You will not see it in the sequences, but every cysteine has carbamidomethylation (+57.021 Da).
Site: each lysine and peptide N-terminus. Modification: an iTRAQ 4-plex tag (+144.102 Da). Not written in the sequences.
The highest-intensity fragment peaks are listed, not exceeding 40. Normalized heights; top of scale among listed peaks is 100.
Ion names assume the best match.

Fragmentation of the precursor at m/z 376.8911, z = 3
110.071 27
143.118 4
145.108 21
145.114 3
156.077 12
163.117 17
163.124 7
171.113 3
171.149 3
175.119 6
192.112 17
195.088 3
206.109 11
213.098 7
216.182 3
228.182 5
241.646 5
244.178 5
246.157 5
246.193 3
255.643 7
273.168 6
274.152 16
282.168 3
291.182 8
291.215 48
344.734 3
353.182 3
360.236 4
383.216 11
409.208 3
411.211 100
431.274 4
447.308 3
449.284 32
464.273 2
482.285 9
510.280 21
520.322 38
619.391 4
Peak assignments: 291.215 = y1 +K | 449.284 = y3 +AS | 520.322 = y4 +A | 619.391 = y5 +V | 274.152 = b1 +E | 411.211 = b2 +H | 206.109 = b2²⁺ | 510.280 = b3 +V | 255.643 = b3²⁺ | 360.236 = y2-H2O | 431.274 = y3-H2O | 246.157 = a1 | 383.216 = a2 | 482.285 = a3 | 143.118 = int VA-CO | 171.113 = int VA | 110.071 = imm. H | 145.108 = intact tag
Assignment: EHVVAASK - firm
Molecular formula: C44[13C]6H85N13[15N]2O14
Monoisotopic mass: 1127.6542 Da
Mass error: -2.5 ppm
Bonds covered: 6 of 7
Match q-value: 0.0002
From protein: Eukaryotic translation initiation factor 3 subunit C (Eif3c, Q8R1B4)

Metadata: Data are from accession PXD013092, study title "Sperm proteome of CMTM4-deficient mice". The biological source of the sample is Mus musculus. Recorded for this sample: material: sperm; itraq mix: Cmtm4 knockout and wild type. The protease here was trypsin. Measured on Q Exactive.